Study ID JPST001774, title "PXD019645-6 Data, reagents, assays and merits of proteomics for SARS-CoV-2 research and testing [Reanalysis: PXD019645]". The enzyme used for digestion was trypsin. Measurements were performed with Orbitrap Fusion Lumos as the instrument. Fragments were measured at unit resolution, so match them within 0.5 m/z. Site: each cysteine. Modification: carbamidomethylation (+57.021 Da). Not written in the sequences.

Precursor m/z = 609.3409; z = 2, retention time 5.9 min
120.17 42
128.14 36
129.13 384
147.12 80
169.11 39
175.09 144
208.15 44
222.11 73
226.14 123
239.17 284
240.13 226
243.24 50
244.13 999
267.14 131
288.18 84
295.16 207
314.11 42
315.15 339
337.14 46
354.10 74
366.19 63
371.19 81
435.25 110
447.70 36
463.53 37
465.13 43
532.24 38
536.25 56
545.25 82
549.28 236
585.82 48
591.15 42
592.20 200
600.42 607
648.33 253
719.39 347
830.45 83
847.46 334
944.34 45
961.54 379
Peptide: QKNQAVNFLR
Probability: 99%
PTMs: none; Formula: C53H88N18O15; Intensity explained: 48%; Bond coverage: 9 of 9; Neutral mass: 1216.667 Da
Annotation:
120.17 42 imm F
128.14 36 n/a
129.13 384 n/a
147.12 80 n/a
169.11 39 n/a
175.09 144 y(1)+
208.15 44 n/a
222.11 73 n/a
226.14 123 n/a
239.17 284 b(2)-H2O+
240.13 226 n/a
243.24 50 n/a
244.13 999 n/a
267.14 131 n/a
288.18 84 y(2)+
295.16 207 n/a
314.11 42 n/a
315.15 339 n/a
337.14 46 n/a
354.10 74 b(3)-NH3+
366.19 63 n/a
371.19 81 b(3)+
435.25 110 y(3)+
447.70 36 n/a
463.53 37 n/a
465.13 43 n/a
532.24 38 y(4)-NH3+
536.25 56 n/a
545.25 82 y(9)++
549.28 236 y(4)+
585.82 48 n/a
591.15 42 n/a
592.20 200 n/a
600.42 607 precursor-H2O++
648.33 253 y(5)+
719.39 347 y(6)+
830.45 83 y(7)-NH3+
847.46 334 y(7)+
944.34 45 n/a
961.54 379 y(8)+